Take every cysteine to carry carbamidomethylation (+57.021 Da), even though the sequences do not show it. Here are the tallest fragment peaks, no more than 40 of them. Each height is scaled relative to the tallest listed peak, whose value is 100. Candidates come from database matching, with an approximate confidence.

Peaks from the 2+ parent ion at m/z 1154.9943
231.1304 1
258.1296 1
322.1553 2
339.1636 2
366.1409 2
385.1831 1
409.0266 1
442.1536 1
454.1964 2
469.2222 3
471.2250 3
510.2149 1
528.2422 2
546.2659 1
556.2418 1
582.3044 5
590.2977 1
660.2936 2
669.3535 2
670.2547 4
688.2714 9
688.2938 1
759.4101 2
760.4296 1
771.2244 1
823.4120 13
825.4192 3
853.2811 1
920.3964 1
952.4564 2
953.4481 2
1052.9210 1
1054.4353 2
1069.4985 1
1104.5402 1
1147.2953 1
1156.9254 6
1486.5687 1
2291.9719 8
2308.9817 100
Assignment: NAAVDGCPDDNLDEPGSLFM[Oxidation]R (0.90)
Elemental formula: C94H145N27O37S2
Theoretical neutral mass: 2307.9736 Da
Precursor mass error: +0.2 ppm
Matched intensity: 76%
Bonds covered: 8 of 20
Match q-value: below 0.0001
Stretches of unproven order: N1-D5, P8-D13, P15-S17, M20-R21
Fragment ions:
2308.9817 parent
823.4120 y(7)
688.2714 b(7)
582.3044 y(4)
670.2547 b(7)-18
469.2222 y(3)
471.2250 b(5)
952.4564 y(8)
528.2422 b(6)
454.1964 b(5)-17
339.1636 b(4)-17
322.1553 y(2)
759.4101 y(7)-64
1486.5687 b(14)
442.1536 internal-PDDN

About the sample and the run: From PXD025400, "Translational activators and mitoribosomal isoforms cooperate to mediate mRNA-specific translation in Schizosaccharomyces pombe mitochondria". The sample was sourced from Schizosaccharomyces pombe 927. The sample: material: mitochondria; extract: anti-cMyc immunoprecipitate. Enzyme used for proteolysis: trypsin. Spectra from timsTOF Pro.